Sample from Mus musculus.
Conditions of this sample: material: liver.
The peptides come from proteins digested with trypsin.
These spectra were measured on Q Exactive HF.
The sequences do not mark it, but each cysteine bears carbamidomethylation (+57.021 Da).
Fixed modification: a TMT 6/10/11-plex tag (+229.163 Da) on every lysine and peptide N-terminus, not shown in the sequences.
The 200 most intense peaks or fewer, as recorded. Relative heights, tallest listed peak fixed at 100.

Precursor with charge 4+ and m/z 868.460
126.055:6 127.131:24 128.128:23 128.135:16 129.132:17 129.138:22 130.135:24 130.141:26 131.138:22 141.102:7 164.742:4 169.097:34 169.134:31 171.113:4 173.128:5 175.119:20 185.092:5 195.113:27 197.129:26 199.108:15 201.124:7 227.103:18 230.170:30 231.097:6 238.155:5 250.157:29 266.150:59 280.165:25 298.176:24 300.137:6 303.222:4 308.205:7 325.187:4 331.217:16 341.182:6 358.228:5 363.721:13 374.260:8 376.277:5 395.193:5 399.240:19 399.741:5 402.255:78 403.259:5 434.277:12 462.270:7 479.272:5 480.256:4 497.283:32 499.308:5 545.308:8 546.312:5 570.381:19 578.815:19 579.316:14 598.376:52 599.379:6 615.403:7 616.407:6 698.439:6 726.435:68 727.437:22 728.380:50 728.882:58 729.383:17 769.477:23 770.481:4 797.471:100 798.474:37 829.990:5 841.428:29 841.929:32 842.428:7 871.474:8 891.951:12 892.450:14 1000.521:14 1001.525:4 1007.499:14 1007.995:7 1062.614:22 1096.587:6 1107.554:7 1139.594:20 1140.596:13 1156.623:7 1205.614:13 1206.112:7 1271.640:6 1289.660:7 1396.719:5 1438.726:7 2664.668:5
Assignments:
ion	m/z
y1	175.119
y5	497.283
y11	1156.623
y11²⁺	578.815
y14²⁺	728.380
y16²⁺	841.428
y17²⁺	891.951
b1	331.217
b2	402.255
b3	499.308
b4	598.376
b5	726.435
b6	797.471
b9	1062.614
y5-NH3	480.256
y11-NH3	1139.594
y14-NH3	1438.726
a1	303.222
a2	374.260
a4	570.381
a5	698.439
a6	769.477
int AP-CO	141.102
int AP	169.097
int PV-CO	169.134
int TP-CO	171.113
int VT-CO	173.128
int PS	185.092
int PP	195.113
int PV	197.129
int TP	199.108
int VT	201.124
int PE	227.103
int TE	231.097
int APP	266.150
int PVT-H2O	280.165
int PVT	298.176
int PAM	300.137
int PVQ	325.187
int PSGV	341.182
int PEPA	395.193
int PPAPV	462.270
intact tag	230.170
reporter ion	127.131
reporter ion	128.128
reporter ion	128.135
reporter ion	129.132
reporter ion	129.138
reporter ion	130.135
reporter ion	130.141
reporter ion	131.138
b2 isotope	403.259
y11²⁺ isotope	579.316
b4 isotope	599.379
b5 isotope	727.437
y14²⁺ isotope	728.882
y14²⁺ 2nd isotope	729.383
a6 isotope	770.481
b6 isotope	798.474
y16²⁺ isotope	841.929
y16²⁺ 2nd isotope	842.428
y17²⁺ isotope	892.450
y11-NH3 isotope	1140.596
Putative peptide: TAPVQAPPAPVTVTETPEPAMPSGVYRPPGAR - strong
Modified residues: only the fixed ones
Chemical formula: C152[13C]4H249N40[15N]O46S
Matched intensity: 85%
Bond coverage: 13 of 31
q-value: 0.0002
Neutral mass: 3469.811 Da
Order taken from the database: P7-A9, P10-E15, P17-E18, P19-M21, P22-R27, P28-A31